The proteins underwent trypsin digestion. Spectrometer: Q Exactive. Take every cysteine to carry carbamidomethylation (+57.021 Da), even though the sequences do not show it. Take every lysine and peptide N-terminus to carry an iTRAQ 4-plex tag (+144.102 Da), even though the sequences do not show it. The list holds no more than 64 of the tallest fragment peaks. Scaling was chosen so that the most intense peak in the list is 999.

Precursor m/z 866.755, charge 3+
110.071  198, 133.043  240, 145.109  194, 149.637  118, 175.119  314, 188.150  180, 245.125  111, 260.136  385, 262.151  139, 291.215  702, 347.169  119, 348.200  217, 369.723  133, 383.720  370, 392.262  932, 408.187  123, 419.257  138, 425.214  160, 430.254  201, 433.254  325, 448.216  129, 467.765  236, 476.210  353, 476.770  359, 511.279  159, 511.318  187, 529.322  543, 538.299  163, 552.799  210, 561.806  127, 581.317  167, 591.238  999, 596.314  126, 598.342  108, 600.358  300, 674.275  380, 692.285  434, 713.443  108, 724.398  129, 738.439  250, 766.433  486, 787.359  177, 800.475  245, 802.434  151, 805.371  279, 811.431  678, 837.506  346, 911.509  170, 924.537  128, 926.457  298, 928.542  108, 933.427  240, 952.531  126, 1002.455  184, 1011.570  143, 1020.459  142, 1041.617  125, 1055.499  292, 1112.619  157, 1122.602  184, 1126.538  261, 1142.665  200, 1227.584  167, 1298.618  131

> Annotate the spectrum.
y1 +R at 175.119; y2 +S at 262.151; y3 +Y at 425.214; y4 +L at 538.299; y6 +SV at 724.398; y7 +S at 811.431; y8 +D at 926.457; y9 +E at 1055.499; y10 +A at 1126.538; y11 +T at 1227.584; y12 +A at 1298.618; b2 +ER at 430.254; b4 +PA at 598.342; b5++ +P at 348.200; b6 +A at 766.433; b6++ at 383.720; b7++ +V at 433.254; b8 +S at 952.531; b8++ at 476.770; y2-NH3 at 245.125; y3-NH3 at 408.187; b4-NH3 at 581.317; b8-H2O++ at 467.765; b9-H2O++ at 511.279; b10-H2O at 1122.602; b10-H2O++ at 561.806; a6 at 738.439; a8 at 924.537; immonium C(cam) at 133.043; tag ion at 145.109

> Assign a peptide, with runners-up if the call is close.
ERPAPAVSSTCATAEDSSVLYSR (99%)

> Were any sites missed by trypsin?
No site was missed.

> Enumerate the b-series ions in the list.
b2, b4, b5, b6, b7 and b8.